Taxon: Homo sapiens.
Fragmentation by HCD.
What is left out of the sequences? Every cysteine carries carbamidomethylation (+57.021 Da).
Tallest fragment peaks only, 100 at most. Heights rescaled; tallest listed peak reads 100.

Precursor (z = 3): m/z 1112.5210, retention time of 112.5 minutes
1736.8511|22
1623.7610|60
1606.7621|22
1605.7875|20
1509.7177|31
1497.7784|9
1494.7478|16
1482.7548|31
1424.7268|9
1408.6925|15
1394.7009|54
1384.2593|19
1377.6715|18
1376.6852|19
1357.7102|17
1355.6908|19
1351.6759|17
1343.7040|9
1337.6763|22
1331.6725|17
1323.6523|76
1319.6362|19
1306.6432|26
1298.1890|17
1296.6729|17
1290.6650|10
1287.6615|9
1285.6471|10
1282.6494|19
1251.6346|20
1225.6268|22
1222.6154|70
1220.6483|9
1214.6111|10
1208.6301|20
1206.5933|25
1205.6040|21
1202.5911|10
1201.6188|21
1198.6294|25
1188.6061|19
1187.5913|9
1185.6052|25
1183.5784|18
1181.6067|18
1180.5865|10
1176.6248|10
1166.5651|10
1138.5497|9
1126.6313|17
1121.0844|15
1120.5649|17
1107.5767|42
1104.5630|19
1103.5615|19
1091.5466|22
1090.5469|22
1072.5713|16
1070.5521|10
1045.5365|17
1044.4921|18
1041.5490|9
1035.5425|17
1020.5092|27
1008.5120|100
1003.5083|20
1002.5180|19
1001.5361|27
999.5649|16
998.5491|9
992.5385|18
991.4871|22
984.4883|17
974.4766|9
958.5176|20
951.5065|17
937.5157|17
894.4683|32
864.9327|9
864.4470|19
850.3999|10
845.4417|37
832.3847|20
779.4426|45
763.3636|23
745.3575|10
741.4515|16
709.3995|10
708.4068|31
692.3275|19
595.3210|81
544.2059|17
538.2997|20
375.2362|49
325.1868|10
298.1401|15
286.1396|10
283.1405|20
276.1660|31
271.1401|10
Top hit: QN(+0.98)YTALASAVDAMDFINDATDVNDALGYVTR
Conf.: uncertain, 55%
Runners-up: Q(+0.98)NYTALASAVDAMDFINDATDVNDALGYVTR [uncertain, 40%]
The fragments leave the site open.
Observed mass: 3334.541 Da
Matched peaks (best match):
1008.51,y9
595.32,y5
1323.65,y12
1222.62,y11
1623.76,y15
1394.70,y13
375.24,y3
779.44,y7
1107.58,y10
894.47,y8
708.41,y6
1509.72,y14
276.17,y2
1020.51,b10
1306.64,y12-17
763.36,b7
1091.55,y10-17 13C
1736.85,y16
1090.55,y10-17
991.49,y9-17
832.38,b8-18
538.30,y4
692.33,b6
1376.69,y13-18
1377.67,y13-17
286.14,internal AVD
850.40,b8
745.36,b7-18